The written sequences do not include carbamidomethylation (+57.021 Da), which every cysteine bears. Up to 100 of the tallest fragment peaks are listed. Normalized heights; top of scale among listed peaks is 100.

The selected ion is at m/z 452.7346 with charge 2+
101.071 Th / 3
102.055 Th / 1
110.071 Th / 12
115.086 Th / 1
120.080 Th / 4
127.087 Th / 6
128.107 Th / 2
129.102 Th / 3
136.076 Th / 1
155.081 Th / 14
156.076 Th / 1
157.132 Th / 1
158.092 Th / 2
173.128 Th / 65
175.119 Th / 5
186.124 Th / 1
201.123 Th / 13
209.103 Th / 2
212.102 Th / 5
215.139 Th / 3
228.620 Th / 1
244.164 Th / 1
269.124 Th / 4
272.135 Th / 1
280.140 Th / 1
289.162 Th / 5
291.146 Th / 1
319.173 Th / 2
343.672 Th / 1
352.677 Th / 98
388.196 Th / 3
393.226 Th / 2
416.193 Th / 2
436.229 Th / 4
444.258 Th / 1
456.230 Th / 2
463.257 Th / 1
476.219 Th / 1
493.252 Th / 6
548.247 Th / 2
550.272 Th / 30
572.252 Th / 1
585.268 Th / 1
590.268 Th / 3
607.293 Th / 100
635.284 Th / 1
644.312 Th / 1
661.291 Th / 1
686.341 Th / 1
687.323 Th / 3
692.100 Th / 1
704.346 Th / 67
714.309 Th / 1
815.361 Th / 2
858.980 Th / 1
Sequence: TVPGGGFGGR
Confidence: 99%
Competing matches: -
Elemental formula: C39H61N13O12
Calculated monoisotopic mass: 903.4563 Da
Matched intensity: 87%
Bond coverage: 7 of 9
Order not fixed by the main ion series: T1-V2
Peak annotations: F immonium 120.080; PG-28 internal 127.087; PG internal 155.081; y1-17 158.092; a2 173.128; y1 175.119; b2 201.123; PGG internal 212.102; PGGG internal 269.124; y3-17 272.135; y3 289.162; y8^2+ 352.677; PGGGF internal 416.193; y4 436.229; y5-17 476.219; y5 493.252; y6 550.272; y7-17 590.268; y7 607.293; y8-17 687.323; y8 704.346

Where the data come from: Experimental condition: run type: standard. Acquired with HCD fragmentation. No biological sample was used; the peptides were synthesised.